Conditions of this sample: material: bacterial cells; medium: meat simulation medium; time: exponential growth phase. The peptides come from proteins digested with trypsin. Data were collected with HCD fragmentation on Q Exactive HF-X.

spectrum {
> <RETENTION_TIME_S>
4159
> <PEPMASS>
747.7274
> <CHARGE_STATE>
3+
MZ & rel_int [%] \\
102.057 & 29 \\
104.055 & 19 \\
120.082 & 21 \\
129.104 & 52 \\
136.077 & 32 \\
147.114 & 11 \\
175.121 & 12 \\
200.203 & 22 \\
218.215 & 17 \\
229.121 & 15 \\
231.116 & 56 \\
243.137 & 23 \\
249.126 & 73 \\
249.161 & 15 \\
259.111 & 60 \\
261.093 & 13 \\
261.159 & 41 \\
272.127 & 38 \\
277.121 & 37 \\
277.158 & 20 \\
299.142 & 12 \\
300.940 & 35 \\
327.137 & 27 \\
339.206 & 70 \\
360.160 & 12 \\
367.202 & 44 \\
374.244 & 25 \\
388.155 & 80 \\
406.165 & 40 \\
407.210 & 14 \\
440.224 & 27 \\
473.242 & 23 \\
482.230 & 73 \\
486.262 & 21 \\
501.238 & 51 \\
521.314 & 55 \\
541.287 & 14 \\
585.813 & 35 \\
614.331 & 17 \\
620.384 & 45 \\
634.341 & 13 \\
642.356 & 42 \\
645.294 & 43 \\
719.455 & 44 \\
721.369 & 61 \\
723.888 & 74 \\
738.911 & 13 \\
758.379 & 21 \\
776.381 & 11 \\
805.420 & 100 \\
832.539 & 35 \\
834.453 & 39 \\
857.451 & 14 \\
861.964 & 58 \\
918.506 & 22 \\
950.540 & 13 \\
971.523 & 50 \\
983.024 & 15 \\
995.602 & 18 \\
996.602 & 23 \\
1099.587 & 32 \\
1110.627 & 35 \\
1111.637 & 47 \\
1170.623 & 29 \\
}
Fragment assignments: 175.121 y1+ +R, 407.210 y3+ +MT, 634.341 y5+ +QV, 721.369 y6+ +S, 834.453 y7+ +I, 971.523 y8+ +H, 486.262 y8++, 1099.587 y9+ +Q, 1170.623 y10+ +A, 585.813 y10++, 642.356 y11++ +L, 723.888 y12++ +Y, 805.420 y13++ +Y, 861.964 y14++ +L, 918.506 y15++ +L, 983.024 y16++ +E, 277.121 b2+ +EF, 406.165 b3+ +E, 541.287 y9-H2O++, 259.111 b2-H2O+, 388.155 b3-H2O+, 501.238 b4-H2O+, 614.331 b5-H2O+, 102.057 a1+, 249.126 a2+, 243.137 int. EL, 249.161 int. LY-CO, 277.158 int. LY, 299.142 int. YY-CO, 327.137 int. YY, 440.224 int. LYY, 104.055 immonium M, 120.082 immonium F, 136.077 immonium Y
Candidates, best first:
* EFELLYYLAQHISQVMTR, 0.99
Theoretical neutral mass: 2240.1300 Da
Share of listed intensity explained: 56%
Backbone bonds with an ion: 14 of 17
Precursor neutral mass: 2240.160 Da
Probably co-isolated: QVGVDYLVVFLNK, 2+, precursor 747.43. Ions: 147.114 y1+, 261.159 y2+, 374.244 y3+, 521.314 y4+, 620.384 y5+, 719.455 y6+, 832.539 y7+, 995.602 y8+, 1110.627 y9+